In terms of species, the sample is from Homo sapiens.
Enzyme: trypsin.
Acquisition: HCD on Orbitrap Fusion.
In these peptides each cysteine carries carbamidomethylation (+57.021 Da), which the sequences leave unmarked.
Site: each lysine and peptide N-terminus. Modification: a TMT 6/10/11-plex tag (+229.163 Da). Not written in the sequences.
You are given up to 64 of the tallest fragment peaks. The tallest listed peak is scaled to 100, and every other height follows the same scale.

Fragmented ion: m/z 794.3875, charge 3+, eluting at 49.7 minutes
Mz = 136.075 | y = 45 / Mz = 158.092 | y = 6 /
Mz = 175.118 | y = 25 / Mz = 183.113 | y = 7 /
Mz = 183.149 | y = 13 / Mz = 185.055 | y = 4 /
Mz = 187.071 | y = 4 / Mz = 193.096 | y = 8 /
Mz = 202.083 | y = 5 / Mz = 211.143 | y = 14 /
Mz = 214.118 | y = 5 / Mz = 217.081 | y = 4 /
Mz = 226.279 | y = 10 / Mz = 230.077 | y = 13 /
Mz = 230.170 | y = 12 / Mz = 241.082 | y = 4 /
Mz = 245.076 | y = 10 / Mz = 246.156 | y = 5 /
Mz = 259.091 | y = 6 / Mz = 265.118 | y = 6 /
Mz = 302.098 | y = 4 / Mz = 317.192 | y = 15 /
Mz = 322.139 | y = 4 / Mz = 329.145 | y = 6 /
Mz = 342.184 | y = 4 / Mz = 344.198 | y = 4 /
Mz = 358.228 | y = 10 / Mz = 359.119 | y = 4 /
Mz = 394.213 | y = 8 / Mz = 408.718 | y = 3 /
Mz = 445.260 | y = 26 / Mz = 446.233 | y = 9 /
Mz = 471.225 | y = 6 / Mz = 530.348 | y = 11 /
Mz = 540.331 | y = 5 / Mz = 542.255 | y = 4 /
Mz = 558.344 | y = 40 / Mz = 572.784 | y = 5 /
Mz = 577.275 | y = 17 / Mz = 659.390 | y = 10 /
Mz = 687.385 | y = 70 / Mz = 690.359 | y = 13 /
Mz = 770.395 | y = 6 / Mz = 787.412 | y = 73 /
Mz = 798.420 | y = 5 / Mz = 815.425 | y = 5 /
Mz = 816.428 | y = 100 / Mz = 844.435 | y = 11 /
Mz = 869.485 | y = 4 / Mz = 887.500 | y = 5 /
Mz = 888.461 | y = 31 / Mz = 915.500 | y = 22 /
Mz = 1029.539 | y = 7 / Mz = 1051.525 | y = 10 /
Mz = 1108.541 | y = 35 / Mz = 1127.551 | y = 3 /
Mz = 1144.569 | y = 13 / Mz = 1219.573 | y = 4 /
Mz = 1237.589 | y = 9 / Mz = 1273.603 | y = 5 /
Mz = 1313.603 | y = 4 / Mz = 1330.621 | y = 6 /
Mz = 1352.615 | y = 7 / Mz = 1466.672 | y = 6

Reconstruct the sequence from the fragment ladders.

In neutral form, the 3+ precursor at m/z 794.3875 has a mass of 2380.141 Da.

y series, reading in from the C-terminus, initial value water plus a proton (19.018):
y1 175.118: +156.100 = R
y2 246.156: +71.038 = A
y3 317.192: +71.036 = A
y4 446.233: +129.041 = E
y5 577.275: +131.042 = M
y6 690.359: +113.084 = L/I
y7 787.412: +97.053 = P
y8 888.461: +101.049 = T
y9 1051.525: +163.064 = Y
y10 1108.541: +57.016 = G
y11 1237.589: +129.048 = E
y12 1352.615: +115.026 = D
y13 1466.672: +114.057 = N
Interval from the last y ion to the full peptide (MH+): 914.48 = unidentified residues

Stepping through the b ions from the N-terminus, beginning from a proton (1.007):
b? 358.228: +357.221 = a gap (could be Q, or A + G, after taking off the terminal +229.16, in either order)
b? 445.260: +87.032 = S
b? 558.344: +113.084 = L/I
b? 687.385: +129.041 = E
b? 816.428: +129.043 = E
b? 915.500: +99.072 = V
b? 1029.539: +114.039 = N
b? 1144.569: +115.030 = D
b? 1273.603: +129.034 = E
b? 1330.621: +57.018 = G

What the steps support is [gap 357.221]SLEEVNDEGYTPLMEAAR; they leave the rest open. I and L are not distinguished.

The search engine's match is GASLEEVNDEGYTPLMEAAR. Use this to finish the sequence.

357.221 = [+229.1629]-GA (calculated 357.222)
The whole peptide comes to 2380.142 Da, against 2380.141 measured.

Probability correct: 99%
Fragment assignments: 175.118 is y1 +R, 246.156 is y2 +A, 317.192 is y3 +A, 446.233 is y4 +E, 577.275 is y5 +M, 690.359 is y6 +L, 787.412 is y7 +P, 394.213 is y7++, 888.461 is y8 +T, 1051.525 is y9 +Y, 1108.541 is y10 +G, 1237.589 is y11 +E, 1352.615 is y12 +D, 1466.672 is y13 +N, 358.228 is b2 +GA, 445.260 is b3 +S, 558.344 is b4 +L, 687.385 is b5 +E, 816.428 is b6 +E, 915.500 is b7 +V, 1029.539 is b8 +N, 1144.569 is b9 +D, 1273.603 is b10 +E, 1330.621 is b11 +G, 158.092 is y1-NH3, 770.395 is y7-NH3, 1219.573 is y11-H2O, 540.331 is b4-H2O, 798.420 is b6-H2O, 1127.551 is b9-NH3, 1313.603 is b11-NH3, 530.348 is a4, 659.390 is a5, 887.500 is a7, 183.149 is int(PL-CO), 187.071 is int(EG), 202.083 is int(ND-CO), 211.143 is int(PL), 214.118 is int(VN), 217.081 is int(DE-CO), 230.077 is int(ND), 241.082 is int(EE-H2O), 245.076 is int(DE), 259.091 is int(EE), 265.118 is int(YT), 302.098 is int(DEG), 322.139 is int(GYT), 329.145 is int(VND), 342.184 is int(PLM), 359.119 is int(NDE), 471.225 is int(PLME), 136.075 is imm. Y, 230.170 is intact tag